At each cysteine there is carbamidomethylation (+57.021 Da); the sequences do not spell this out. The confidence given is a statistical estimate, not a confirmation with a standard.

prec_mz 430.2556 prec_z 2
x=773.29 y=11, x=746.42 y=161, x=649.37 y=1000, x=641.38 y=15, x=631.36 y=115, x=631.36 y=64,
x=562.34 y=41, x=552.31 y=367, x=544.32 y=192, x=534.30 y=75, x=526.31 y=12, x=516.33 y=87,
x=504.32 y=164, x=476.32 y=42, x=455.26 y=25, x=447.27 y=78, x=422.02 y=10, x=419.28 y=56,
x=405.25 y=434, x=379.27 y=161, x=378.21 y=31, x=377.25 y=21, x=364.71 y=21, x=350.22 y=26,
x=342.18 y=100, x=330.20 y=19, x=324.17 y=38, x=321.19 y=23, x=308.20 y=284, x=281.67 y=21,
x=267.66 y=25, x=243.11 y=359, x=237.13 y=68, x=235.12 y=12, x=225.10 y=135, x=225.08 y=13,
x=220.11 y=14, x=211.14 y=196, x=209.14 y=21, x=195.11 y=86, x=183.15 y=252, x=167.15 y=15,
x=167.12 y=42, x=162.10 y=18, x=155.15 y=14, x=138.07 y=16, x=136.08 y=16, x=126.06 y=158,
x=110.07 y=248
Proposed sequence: IPPPLVHS
Confidence: confident
Modifications: none
Precursor mass error: +0.4 ppm
Intensity explained: 83%
Backbone bonds with an ion: 6 of 7
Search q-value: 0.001
Measured neutral mass: 858.497 Da
Explained peaks: 110.07 is imm H | 167.12 is PP-CO internal | 183.15 is a2 | 195.11 is PP internal | 209.14 is VH-CO internal | 211.14 is b2 | 225.10 is y2-H2O | 237.13 is VH internal | 243.11 is y2 | 267.66 is y5-H2O^2 | 308.20 is b3 | 324.17 is y3-H2O | 342.18 is y3 | 350.22 is LVH internal | 364.71 is y7-H2O^2 | 377.25 is a4 | 405.25 is b4 | 447.27 is PLVH internal | 455.26 is y4 | 504.32 is PPPLV internal | 534.30 is y5-H2O | 544.32 is PPLVH internal | 552.31 is y5 | 631.36 is y6-H2O | 649.37 is y6 | 746.42 is y7

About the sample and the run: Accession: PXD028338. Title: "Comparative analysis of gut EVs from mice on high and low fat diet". Source organism: Mus musculus. Recorded for this sample: material: small intestine-derived extracellular vesicles; treatment: high-fat diet; extract: ultracentrifugation and sucrose cushion EV pellet. Protease used: trypsin. Spectrometer: Q Exactive HF.